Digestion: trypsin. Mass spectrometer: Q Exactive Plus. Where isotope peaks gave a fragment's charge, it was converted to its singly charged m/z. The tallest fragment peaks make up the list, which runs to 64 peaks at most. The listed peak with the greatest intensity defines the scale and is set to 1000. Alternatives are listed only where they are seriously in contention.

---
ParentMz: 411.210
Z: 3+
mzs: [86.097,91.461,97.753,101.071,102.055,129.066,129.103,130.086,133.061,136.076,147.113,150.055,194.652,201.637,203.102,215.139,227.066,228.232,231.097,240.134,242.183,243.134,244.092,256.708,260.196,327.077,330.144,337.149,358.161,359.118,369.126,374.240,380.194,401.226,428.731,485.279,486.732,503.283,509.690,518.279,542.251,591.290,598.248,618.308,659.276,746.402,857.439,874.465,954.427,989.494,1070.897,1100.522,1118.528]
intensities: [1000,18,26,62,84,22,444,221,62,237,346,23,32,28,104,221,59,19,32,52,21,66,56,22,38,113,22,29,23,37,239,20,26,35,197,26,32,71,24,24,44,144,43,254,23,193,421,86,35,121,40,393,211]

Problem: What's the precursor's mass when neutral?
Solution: M = (m/z − 1.00728) × 3 = 1230.608 Da.

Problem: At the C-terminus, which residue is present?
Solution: K, that is, lysine.

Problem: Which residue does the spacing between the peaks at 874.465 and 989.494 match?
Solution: Taking the difference yields 115.029, in agreement with aspartate (D), residue mass 115.027.

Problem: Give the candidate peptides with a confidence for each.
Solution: LEDQKDENIK
How sure: very strong
Close rivals: none found

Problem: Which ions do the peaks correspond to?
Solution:
86.097 Imm-L/I
101.071 Imm-Q
102.055 Imm-E
129.103 y1-H2O
130.086 y1-NH3
147.113 y1
215.139 a2
243.134 b2
244.092 DQ internal
260.196 y2
358.161 b3
359.118 DEN internal
374.240 y3
428.731 y7-H2O^2
485.279 y4-H2O
486.732 y8-NH3^2
503.283 y4
618.308 y5
746.402 y6
857.439 y7-NH3
874.465 y7
954.427 b8-H2O
989.494 y8
1100.522 y9-H2O
1118.528 y9